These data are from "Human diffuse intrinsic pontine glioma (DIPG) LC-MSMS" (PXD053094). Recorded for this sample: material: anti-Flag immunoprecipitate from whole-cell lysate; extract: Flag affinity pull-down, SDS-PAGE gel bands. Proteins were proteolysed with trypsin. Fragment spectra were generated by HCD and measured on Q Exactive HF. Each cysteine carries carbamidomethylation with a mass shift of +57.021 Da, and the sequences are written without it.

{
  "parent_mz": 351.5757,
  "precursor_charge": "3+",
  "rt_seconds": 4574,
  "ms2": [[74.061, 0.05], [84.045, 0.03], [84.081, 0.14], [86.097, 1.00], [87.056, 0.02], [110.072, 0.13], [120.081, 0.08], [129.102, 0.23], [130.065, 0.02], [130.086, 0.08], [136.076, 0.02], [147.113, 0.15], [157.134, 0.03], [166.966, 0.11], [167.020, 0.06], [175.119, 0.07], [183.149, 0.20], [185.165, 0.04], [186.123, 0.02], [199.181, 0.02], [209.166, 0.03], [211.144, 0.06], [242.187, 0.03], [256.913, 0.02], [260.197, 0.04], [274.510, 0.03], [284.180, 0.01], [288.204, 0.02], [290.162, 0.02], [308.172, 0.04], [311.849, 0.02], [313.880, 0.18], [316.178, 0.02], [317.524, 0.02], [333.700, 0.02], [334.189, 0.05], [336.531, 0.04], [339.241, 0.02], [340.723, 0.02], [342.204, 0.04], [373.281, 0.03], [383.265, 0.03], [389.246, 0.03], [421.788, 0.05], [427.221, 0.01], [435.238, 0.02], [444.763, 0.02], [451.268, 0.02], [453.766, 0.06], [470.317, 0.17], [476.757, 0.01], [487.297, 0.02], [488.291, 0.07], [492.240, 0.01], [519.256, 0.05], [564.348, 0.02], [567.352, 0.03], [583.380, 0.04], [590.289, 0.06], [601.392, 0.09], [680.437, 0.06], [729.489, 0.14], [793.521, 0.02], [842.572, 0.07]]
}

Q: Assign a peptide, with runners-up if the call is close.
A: LPLKIDIIK
Assignment confidence: 0.98

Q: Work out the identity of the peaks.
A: y(1)++ at 74.06, imm K-NH3 at 84.08, imm L/I at 86.10, y(1)-H2O+ at 129.10, y(1)-NH3+ at 130.09, y(1)+ at 147.11, a(2)+ at 183.15, b(2)+ at 211.14, y(2)-H2O+ at 242.19, y(2)+ at 260.20, y(8)+++ at 313.88, internal PLK at 339.24, b(6)++ at 340.72, internal IDI at 342.20, y(3)+ at 373.28, y(7)++ at 421.79, y(8)++ at 470.32, internal PLKID at 567.35, y(5)-H2O+ at 583.38, y(5)+ at 601.39, b(6)+ at 680.44, y(6)+ at 729.49, b(7)+ at 793.52, y(7)+ at 842.57